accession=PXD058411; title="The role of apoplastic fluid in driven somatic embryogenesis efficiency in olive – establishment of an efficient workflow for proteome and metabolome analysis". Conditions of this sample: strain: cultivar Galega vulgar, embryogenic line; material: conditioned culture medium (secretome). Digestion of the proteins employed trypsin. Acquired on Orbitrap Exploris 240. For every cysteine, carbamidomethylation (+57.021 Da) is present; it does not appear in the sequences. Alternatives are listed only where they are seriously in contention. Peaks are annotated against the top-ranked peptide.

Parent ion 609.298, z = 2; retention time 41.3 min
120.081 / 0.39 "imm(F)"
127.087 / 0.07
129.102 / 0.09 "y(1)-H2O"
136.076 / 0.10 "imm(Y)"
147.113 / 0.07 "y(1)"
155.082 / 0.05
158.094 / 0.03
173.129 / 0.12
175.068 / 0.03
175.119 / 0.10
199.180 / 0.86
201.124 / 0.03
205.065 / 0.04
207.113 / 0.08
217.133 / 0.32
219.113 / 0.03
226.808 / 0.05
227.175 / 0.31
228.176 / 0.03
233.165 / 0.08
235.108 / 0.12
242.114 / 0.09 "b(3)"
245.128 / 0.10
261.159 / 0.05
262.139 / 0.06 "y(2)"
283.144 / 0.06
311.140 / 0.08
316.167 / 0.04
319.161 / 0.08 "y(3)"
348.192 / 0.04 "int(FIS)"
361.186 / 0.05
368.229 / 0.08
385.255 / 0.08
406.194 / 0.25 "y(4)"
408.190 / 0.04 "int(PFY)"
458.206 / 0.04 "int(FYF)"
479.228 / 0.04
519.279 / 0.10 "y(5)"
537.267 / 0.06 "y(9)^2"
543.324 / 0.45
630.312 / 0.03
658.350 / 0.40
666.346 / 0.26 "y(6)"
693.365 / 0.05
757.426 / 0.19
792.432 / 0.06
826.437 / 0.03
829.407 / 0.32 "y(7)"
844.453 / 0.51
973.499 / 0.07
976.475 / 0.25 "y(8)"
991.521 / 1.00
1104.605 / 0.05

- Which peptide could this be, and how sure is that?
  {"SGPFYFISGN(deam)K": 0.98}

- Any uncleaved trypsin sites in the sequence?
  Count: 0.

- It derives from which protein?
  Early nodulin 2 (OLEA9_A033048, A0A8S0V1V7), residues 97 to 107.

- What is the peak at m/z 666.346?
  The peak at m/z 666.346 comes from y(6), that is, the last 6 residues (FISGNK), charge 1+.

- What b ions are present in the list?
  b3.